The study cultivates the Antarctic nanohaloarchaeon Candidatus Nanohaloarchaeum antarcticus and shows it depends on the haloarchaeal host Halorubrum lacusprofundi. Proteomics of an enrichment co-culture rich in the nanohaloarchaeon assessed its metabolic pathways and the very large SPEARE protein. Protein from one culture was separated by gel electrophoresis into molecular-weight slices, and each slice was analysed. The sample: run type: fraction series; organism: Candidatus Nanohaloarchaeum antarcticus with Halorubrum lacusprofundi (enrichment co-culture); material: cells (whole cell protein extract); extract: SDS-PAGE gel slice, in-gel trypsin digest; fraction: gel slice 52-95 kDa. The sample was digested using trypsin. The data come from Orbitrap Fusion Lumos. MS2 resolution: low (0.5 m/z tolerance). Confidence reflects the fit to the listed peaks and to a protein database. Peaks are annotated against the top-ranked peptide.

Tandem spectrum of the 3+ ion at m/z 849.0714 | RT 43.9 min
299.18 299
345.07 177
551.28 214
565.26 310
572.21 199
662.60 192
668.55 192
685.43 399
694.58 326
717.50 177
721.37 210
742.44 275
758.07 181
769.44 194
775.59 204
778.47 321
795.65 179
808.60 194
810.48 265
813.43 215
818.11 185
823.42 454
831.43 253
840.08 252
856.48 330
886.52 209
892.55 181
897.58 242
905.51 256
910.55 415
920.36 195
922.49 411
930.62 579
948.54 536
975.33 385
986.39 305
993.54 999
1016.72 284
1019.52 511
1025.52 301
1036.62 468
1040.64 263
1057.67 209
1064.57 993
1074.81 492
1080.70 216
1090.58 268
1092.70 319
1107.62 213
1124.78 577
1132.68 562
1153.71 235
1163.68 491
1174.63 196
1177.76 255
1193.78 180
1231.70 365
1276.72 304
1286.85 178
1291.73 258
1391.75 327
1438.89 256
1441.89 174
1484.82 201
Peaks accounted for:
565.26	y4
823.42	y6 +EE
922.49	y7 +V
993.54	y8 +A
1064.57	y9 +A
1291.73	y11 +NI
1438.89	y12 +F
345.07	b3 +(cam)-TEG
572.21	b5 +IN
685.43	b6 +I
742.44	b7 +G
905.51	b8 +Y
1036.62	b9 +M
1107.62	b10 +A
1019.52	b9-NH3
1090.58	b10-NH3
Interpretation: (cam)-TEGINIGYMAFNIAAVEEFQDR (85%); else anything else (15%)
Calculated mass: 2544.1955 Da
Error: -1.2 ppm
Explained intensity: 32%
Backbone bonds with an ion: 13 of 21
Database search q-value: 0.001
Order not fixed by the main ion series: T1-G3, I4-N5, N12-I13, F19-R22